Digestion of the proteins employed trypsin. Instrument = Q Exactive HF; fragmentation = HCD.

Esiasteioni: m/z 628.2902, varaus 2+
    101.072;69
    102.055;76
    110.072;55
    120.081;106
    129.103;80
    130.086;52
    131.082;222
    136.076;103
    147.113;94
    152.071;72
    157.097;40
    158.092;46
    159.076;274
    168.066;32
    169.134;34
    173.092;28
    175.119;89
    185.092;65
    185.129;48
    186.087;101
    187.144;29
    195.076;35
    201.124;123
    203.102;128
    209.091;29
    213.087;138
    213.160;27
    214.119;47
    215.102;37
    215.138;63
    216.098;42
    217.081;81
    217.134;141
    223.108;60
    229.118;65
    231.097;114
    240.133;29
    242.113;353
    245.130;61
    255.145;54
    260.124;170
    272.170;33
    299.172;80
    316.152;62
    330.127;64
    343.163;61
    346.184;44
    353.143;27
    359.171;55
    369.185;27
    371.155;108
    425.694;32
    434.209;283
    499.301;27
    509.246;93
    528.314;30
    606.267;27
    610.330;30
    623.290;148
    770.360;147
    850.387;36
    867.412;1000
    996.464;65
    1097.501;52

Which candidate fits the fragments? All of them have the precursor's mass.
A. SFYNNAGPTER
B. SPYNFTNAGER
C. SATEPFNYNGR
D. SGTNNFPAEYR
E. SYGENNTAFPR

C; SATEPFNYNGR. A count of matched b and y ions gives 1 for A, 2 for B, 10 for C, 1 for D and 2 for E.

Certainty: 0.99
Peak labels:
175.119	y1
346.184	y3
509.246	y4
623.290	y5
770.360	y6
867.412	y7
434.209	y7++
1097.501	y9
159.076	b2
260.124	b3
158.092	y1-NH3
606.267	y5-NH3
850.387	y7-NH3
425.694	y7-NH3++
242.113	b3-H2O
371.155	b4-H2O
131.082	a2
173.092	int AT
203.102	int TE-CO
213.087	int TE-H2O
217.134	int PF-CO
231.097	int TE
245.130	int PF
359.171	int PFN
102.055	E immonium
120.081	F immonium
136.076	Y immonium